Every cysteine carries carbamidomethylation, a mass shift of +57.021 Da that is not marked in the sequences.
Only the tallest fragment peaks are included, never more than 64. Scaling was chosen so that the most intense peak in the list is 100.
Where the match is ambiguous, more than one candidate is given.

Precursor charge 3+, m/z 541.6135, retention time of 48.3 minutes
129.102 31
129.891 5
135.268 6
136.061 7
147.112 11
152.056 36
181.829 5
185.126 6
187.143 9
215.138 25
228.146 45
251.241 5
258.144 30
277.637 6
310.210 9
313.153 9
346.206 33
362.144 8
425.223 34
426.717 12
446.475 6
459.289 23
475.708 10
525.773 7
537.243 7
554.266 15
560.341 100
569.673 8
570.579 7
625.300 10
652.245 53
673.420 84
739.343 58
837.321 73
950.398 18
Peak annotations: 147.112 -> y1 +K, 346.206 -> y3 +AQ, 459.289 -> y4 +L, 560.341 -> y5 +T, 673.420 -> y6 +L, 228.146 -> b2 +RA, 652.245 -> b5 +S(ph)QE, 362.144 -> b6++ +A, 837.321 -> b7 +N, 950.398 -> b8 +L, 475.708 -> b8++, 129.102 -> y1-H2O, 258.144 -> y2-NH3, 425.223 -> b4-H3PO4, 554.266 -> b5-H3PO4, 277.637 -> b5-H3PO4++, 625.300 -> b6-H3PO4, 313.153 -> b6-H3PO4++, 739.343 -> b7-H3PO4, 426.717 -> b8-H3PO4++, 185.126 -> int(LA), 187.143 -> int(LT-CO), 215.138 -> int(LT)
Rank 1: RAS(ph)QEANLLTLAQK
Estimated confidence: 0.99
Mods: phosphorylation on S3 | Chemical formula: C65H116N21O25P | Backbone bonds with an ion: 9 of 13 | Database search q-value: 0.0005 | Source protein: Mitotic deacetylase-associated SANT domain protein (MIDEAS, Q6PJG2) | Species: Homo sapiens | Order taken from the database: R1-A2, S3-E5, A12-Q13

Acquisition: In terms of species, the sample is from Homo sapiens. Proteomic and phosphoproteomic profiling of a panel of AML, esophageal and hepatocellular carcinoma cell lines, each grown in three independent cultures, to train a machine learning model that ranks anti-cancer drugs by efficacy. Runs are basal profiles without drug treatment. Experimental condition: material: cancer cell line. Peptides were produced with trypsin as the protease. Mass spectrometer: Q Exactive Plus.